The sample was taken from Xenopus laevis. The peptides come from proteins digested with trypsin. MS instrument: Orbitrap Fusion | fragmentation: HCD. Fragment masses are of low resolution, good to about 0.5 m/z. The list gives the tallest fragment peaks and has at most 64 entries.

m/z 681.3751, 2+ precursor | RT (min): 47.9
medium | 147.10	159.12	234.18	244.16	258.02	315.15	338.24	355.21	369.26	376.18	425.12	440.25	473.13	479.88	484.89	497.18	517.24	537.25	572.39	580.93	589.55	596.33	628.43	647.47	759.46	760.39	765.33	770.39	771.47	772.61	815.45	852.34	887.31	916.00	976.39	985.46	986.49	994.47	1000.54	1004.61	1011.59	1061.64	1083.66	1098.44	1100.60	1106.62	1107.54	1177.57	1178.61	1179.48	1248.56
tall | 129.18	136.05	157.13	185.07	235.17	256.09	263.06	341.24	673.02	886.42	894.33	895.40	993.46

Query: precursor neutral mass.
Using (m/z − 1.00728) × 2, the mass is 1360.736 Da.

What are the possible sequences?
LAAIVNQDGFVSK
Probability correct: 99%
Next best: none

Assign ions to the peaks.
* 147.10 = y1
* 234.18 = y2
* 537.25 = y5
* 894.33 = y8
* 993.46 = y9
* 497.18 = y9^2
* 1106.62 = y10
* 1177.57 = y11
* 589.55 = y11^2
* 1248.56 = y12
* 185.07 = b2
* 256.09 = b3
* 369.26 = b4
* 129.18 = y1-H2O
* 315.15 = y3-H2O
* 976.39 = y9-NH3
* 157.13 = a2
* 341.24 = a4
* 440.25 = a5
* 1100.60 = a11
* 994.47 = y9 M+1
* 1107.54 = y10 M+1
* 1178.61 = y11 M+1